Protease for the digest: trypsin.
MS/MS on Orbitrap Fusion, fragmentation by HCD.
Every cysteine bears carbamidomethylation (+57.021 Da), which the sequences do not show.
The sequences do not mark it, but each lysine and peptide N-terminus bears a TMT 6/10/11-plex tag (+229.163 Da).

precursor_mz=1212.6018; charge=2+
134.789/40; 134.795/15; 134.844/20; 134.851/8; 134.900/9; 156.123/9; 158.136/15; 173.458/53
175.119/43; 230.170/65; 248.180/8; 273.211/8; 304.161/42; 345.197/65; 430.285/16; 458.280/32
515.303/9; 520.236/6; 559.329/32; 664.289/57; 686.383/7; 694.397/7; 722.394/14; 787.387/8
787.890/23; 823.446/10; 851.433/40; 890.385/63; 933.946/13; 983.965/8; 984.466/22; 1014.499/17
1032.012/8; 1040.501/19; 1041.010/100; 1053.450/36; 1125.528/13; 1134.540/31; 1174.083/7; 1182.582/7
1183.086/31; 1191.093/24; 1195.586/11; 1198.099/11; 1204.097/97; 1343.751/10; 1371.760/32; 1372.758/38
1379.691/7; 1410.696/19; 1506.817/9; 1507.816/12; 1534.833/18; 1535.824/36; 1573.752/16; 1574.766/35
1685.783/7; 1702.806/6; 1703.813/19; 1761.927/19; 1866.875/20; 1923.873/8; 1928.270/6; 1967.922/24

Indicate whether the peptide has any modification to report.
No modification to report.

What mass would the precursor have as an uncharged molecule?
With 1.00728 as the proton mass, (m/z − 1.00728) × 2 = 2423.189 Da.

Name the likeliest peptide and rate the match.
DITYEYKYPEGSSEER
Estimated probability: 99%

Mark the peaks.
175.119: y1
304.161: y2
520.236: y4
664.289: y6
890.385: y8
1053.450: y9
1410.696: y10
1573.752: y11
787.387: y11 2+
1702.806: y12
983.965: y14 2+
1040.501: y15 2+
345.197: b1
458.280: b2
559.329: b3
722.394: b4
851.433: b5
1014.499: b6
1371.760: b7
1534.833: b8
1685.783: y12-NH3
430.285: a2
694.397: a4
1343.751: a7
1506.817: a8
1204.097: parent-NH3 2+
230.170: whole tag
1372.758: b7 isotope
1507.816: a8 isotope

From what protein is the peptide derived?
Protein-glutamine gamma-glutamyltransferase 4 (TGM4, P49221), residues 433 to 448.

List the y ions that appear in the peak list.
y1, y2, y4, y6, y8, y9, y10, y11, y12, y14 and y15.

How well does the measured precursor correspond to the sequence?
m/z calculated: 1212.6022. Resulting error: -0.3 ppm.

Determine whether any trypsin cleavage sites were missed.
Cleavage did not occur after K7; the total is 1.